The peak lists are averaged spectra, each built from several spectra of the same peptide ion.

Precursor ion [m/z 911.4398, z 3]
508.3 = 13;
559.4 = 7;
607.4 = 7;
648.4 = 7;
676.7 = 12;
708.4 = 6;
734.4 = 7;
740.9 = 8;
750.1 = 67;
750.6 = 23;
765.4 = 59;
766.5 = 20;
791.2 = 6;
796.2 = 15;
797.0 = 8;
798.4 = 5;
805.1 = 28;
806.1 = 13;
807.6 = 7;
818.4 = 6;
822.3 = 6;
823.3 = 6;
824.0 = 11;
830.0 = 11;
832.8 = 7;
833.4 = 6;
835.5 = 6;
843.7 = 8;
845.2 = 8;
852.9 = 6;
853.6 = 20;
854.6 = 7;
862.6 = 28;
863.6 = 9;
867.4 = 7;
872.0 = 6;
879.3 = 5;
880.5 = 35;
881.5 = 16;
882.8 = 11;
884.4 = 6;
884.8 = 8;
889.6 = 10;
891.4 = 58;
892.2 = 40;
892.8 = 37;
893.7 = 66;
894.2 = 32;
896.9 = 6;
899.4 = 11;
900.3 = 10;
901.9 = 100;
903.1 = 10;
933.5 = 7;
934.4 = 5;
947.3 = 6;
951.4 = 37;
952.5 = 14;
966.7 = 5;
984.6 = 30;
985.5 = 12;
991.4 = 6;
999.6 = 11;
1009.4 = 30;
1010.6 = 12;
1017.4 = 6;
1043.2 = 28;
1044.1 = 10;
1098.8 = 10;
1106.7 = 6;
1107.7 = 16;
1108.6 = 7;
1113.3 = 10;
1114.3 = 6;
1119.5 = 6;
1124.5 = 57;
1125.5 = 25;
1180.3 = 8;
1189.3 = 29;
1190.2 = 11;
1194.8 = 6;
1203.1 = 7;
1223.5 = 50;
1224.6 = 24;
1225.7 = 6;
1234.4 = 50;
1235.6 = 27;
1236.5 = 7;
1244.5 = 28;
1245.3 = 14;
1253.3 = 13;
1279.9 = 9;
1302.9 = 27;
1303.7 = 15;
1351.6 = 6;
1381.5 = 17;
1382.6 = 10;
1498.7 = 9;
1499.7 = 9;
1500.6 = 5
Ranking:
1. KVQYESSEPADFKVDEDGTVYAVR, 0.99
Modified residues: none | Chemical formula: C120H182N30O43 | Calculated monoisotopic mass: 2731.2977 Da | Intensity explained: 57% | Backbone bonds with an ion: 21 of 23 | Organism: Rattus norvegicus | Residues the ladder does not order: P9-A10, A22-V23
Fragment assignments:
mz,ion
508.3,y4
607.4,y5
648.4,b5
676.7,y12^2
708.4,y6
750.1,y13^2
765.4,y7
766.5,y7 isotope
805.1,b14^2
807.6,y14^2
822.3,b7
853.6,b15-H2O^2 or b23^3
862.6,b15^2
880.5,y8
881.5,y8 isotope
891.4,y16^2
951.4,b8
952.5,b8 isotope
984.6,b17^2
991.4,y9-H2O
999.6,y18^2
1009.4,y9
1010.6,y9 isotope
1043.2,y19^2
1107.7,y20^2
1113.3,b20^2
1119.5,b10
1124.5,y10
1125.5,y10 isotope
1189.3,y21^2
1194.8,b21^2
1223.5,y11
1224.6,y11 isotope
1234.4,b11
1235.6,b11 isotope
1253.3,y22^2
1279.9,b23^2
1302.9,y23^2
1351.6,y12
1381.5,b12
1382.6,b12 isotope
1498.7,y13
1499.7,y13 isotope

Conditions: The material is from Rattus norvegicus. Fragmentation: CID. MS2 resolution: low (0.5 m/z tolerance).